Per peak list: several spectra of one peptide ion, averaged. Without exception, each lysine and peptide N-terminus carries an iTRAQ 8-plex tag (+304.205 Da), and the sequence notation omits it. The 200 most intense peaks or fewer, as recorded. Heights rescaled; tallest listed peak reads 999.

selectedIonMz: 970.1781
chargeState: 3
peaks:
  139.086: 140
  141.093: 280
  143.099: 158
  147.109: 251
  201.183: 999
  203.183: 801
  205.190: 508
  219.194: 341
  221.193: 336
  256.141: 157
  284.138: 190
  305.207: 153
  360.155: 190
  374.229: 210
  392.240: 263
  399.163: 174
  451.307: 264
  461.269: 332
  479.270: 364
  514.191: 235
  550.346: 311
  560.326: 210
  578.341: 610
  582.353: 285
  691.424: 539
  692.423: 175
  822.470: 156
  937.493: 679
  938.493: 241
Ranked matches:
#1 SSVLMDVKPWDDETDMK	99%
PTMs: only the fixed ones
Theoretical neutral mass: 2907.5126 Da
Explained intensity: 58%
Bonds covered: 8 of 16
From protein: Elongation factor 1-beta 2 (At5g19510, Q9SCX3)
Organism: Arabidopsis thaliana
Order not fixed by the main ion series: V7-D15
Marked peaks:
b6: 937.493
b3: 578.341
b4: 691.424
b2: 479.270
b2-H2O: 461.269
a3: 550.346
y2: 582.353
y1: 451.307
b1: 392.240
b6 isotope: 938.493
int. PWDD: 514.191
b3-H2O: 560.326
int. LMD: 360.155
int. PW: 284.138
b4 isotope: 692.423
int. PWD: 399.163
int. PW-CO: 256.141
b5: 822.470
intact tag: 305.207

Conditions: Sample source (organism): Arabidopsis thaliana. Precursor fragmentation: HCD.